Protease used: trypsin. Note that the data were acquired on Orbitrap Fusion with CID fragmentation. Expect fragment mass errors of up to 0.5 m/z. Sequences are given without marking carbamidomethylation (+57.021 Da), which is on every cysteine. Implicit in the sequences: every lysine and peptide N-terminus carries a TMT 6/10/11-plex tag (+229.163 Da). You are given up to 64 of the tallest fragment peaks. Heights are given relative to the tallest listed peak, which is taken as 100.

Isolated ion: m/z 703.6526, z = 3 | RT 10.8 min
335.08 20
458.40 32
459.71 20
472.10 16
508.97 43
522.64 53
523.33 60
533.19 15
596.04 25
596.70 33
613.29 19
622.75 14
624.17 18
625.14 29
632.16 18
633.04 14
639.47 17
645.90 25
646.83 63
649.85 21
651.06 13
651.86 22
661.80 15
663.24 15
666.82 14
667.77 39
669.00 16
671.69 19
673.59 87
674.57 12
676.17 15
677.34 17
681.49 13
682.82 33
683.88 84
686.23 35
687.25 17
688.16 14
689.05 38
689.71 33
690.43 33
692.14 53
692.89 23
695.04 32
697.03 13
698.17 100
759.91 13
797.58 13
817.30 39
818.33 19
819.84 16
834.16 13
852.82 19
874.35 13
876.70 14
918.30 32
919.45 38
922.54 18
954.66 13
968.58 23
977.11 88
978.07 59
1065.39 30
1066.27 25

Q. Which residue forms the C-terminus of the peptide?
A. It is arginine (R).

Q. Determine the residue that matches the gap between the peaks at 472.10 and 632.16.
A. The observed gap, 160.06, agrees with the residue mass of cysteine (C) with carbamidomethylation, 160.03.

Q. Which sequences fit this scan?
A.
#1 RGPTCNEFTGQCHCR, 99%

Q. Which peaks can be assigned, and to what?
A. b9²⁺ = 646.83, b7²⁺ = 522.64, y6 = 817.30, b8²⁺ = 596.70, y7 = 918.30, b6²⁺ = 458.40, y8 = 1065.39, y8 M+1 = 1066.27, y10-H2O²⁺ or b14³⁺ = 645.90, y2 = 335.08, y7²⁺ = 459.71, y6 M+1 = 818.33, y4 = 632.16, y3 = 472.10, y8²⁺ = 533.19, y13²⁺ = 834.16

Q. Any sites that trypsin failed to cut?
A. Missed cleavages: 1; C-terminal to R1.

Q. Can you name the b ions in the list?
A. b6, b7, b8 and b9.